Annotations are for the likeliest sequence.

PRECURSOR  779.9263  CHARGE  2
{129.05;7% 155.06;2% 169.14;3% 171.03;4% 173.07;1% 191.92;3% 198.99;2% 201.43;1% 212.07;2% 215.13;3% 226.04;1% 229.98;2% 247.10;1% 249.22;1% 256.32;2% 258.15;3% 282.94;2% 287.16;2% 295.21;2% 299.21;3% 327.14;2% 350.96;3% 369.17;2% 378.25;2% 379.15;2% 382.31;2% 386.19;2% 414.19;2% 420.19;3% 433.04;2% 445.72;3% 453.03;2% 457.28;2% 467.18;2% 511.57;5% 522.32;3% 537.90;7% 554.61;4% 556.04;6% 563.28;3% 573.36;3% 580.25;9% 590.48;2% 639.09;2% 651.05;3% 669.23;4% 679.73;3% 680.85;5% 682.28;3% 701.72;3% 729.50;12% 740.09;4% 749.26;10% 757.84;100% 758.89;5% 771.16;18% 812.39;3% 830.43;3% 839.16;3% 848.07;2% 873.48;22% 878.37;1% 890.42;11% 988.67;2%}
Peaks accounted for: 580.25 = y6 | 890.42 = y9 +PGR | 445.72 = y9²⁺ | 573.36 = y12²⁺ +AAL | 680.85 = y15²⁺ +GAS | 729.50 = y16²⁺ +P | 327.14 = b4 | 669.23 = b8 | 563.28 = y6-NH3 | 873.48 = y9-NH3 | 749.26 = b9-NH3 | 171.03 = a2 | 299.21 = a4 | 457.28 = a6 | 771.16 = precursor-H2O²⁺
Assignment: TPGASAALPGRPGGPPR, 0.99
Modifications: none
Precursor error: +0.3 ppm
Cleavages seen: 6 of 16
Precursor neutral mass: 1557.838 Da
Order taken from the database: G3-A4, A6-L8, P9-R11, P12-R17

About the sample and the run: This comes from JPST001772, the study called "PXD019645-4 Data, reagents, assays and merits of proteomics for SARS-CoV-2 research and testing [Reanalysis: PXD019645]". Digestion: trypsin. The data come from Orbitrap Fusion Lumos. Fragment tolerance: 0.5 m/z.